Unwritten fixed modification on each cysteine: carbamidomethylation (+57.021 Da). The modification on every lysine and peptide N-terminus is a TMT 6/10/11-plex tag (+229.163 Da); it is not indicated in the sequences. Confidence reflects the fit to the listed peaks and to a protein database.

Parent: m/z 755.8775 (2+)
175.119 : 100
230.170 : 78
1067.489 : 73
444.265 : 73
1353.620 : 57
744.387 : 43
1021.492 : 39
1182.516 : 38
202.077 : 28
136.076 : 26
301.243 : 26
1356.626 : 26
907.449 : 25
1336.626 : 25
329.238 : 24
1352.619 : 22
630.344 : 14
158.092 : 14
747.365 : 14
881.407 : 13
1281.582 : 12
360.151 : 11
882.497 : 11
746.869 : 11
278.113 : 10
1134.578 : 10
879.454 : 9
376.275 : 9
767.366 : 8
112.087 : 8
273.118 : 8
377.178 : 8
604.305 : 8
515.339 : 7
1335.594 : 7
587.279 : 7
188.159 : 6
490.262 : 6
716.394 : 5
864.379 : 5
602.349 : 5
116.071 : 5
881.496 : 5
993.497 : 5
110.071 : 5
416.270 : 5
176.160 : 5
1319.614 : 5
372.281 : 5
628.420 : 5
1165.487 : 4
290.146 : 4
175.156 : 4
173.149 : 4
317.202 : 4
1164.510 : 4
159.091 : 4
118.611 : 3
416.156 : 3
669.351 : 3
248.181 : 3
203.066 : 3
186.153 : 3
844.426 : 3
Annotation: 175.119 (y1); 290.146 (y2); 377.178 (y3); 490.262 (y4); 604.305 (y5); 767.366 (y6); 881.407 (y7); 1067.489 (y8); 1182.516 (y9); 329.238 (b1); 444.265 (b2); 630.344 (b3); 744.387 (b4); 907.449 (b5); 1021.492 (b6); 1134.578 (b7); 1336.626 (b9); 158.092 (y1-NH3); 273.118 (y2-NH3); 360.151 (y3-NH3); 587.279 (y5-NH3); 864.379 (y7-NH3); 1164.510 (y9-H2O); 1165.487 (y9-NH3); 1319.614 (b9-NH3); 301.243 (a1); 416.270 (a2); 602.349 (a3); 716.394 (a4); 879.454 (a5); 993.497 (a6); 746.869 (parent-H2O^2); 747.365 (parent-NH3^2); 203.066 (int SN[Deamidated]); 278.113 (int NY); 416.156 (int DWN); 112.087 (imm R-NH3); 136.076 (imm Y); 159.091 (imm W); 230.170 (cleaved tag)
Peptide call: VDWNYNLSN[Deamidated]R (0.99)
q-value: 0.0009; Protein: M1 family peptidase (EG352_11950, A0AAD1DVH2); Residues: 184-193; Measured neutral mass: 1509.740 Da; Stretches of unproven order: none

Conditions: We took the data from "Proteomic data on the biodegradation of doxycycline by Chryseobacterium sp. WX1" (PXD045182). This one is from Chryseobacterium sp. P567. Conditions of this sample: strain: WX1; material: cells; time: 24 h; medium: doxycycline degradation medium. Enzymatic digestion was performed using trypsin. Fragmentation was carried out by HCD, with Orbitrap Exploris 480 as the instrument.